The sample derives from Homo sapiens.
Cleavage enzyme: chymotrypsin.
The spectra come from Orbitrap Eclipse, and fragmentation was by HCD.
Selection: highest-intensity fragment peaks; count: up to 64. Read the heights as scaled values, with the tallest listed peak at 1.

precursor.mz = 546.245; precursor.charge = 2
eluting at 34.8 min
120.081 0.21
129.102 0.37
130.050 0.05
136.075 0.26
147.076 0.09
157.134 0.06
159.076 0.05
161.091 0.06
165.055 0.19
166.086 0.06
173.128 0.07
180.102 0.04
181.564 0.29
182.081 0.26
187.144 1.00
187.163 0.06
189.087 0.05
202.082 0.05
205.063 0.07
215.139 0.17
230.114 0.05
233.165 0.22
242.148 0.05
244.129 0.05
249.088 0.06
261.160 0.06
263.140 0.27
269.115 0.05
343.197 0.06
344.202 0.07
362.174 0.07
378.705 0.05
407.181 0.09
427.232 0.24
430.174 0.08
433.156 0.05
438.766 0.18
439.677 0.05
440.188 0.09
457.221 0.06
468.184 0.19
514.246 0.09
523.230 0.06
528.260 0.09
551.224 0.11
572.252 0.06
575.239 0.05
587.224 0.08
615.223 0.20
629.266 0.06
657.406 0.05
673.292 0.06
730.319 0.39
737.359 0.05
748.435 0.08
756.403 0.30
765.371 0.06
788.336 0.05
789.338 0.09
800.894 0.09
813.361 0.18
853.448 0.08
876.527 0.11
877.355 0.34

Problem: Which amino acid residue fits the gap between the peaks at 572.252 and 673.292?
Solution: The peaks are 101.040 apart, matching threonine (T) with residue mass 101.048.

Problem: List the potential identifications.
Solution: {"TLM(ox)GTDGHPF": 0.99}

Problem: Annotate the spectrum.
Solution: 166.086 -> y1, 263.140 -> y2, 457.221 -> y4, 572.252 -> y5, 673.292 -> y6, 730.319 -> y7, 877.355 -> y8, 215.139 -> b2, 362.174 -> b3, 430.174 -> y8-H2O++, 187.144 -> a2, 514.246 -> precursor-CH4SO++, 120.081 -> F immonium

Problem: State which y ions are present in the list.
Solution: y1, y2, y4, y5, y6, y7 and y8.

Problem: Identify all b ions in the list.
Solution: b2 and b3.

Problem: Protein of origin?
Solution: Glutamine synthetase (GLUL, P15104), residues 138 to 147.